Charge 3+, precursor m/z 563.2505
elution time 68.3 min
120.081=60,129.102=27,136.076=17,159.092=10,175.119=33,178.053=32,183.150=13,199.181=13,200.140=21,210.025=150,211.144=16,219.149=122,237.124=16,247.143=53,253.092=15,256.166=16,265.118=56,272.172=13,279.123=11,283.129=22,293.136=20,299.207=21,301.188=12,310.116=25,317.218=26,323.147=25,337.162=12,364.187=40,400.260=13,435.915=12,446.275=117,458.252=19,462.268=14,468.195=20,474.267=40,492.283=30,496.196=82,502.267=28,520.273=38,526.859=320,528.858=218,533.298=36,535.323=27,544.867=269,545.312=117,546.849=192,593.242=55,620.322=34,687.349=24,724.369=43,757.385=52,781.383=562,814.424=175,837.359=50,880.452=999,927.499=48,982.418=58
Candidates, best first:
1. DHGWPISDC[Carbamidomethyl]SSEGLK (0.90)
Formula: C71H106N20O26S
Matched intensity: 8%
From protein: Terpene cyclase/mutase family member (CHLRE_01g011100v5, A0A2K3E5J2)
Position in protein: 475-489
Protein's organism: Chlamydomonas reinhardtii
Precursor neutral mass: 1686.730 Da
Stretches of unproven order: D1-H2, S7-C9, S11-E12, G13-K15
Ions assigned:
y1-H2O	129.102
immonium W	159.092
b2	253.092
y3-H2O	299.207
b3	310.116
y3	317.218
b4	496.196
y5	533.298
b5	593.242
y6	620.322
y9	982.418

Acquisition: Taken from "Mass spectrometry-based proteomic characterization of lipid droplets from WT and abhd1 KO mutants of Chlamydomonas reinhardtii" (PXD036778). Sample source (organism): Chlamydomonas reinhardtii. Conditions of this sample: material: isolated lipid droplets; treatment: nitrogen starvation; genotype: abhd1-2 knockout. Digestion was done with trypsin. MS/MS acquired on Q Exactive HF.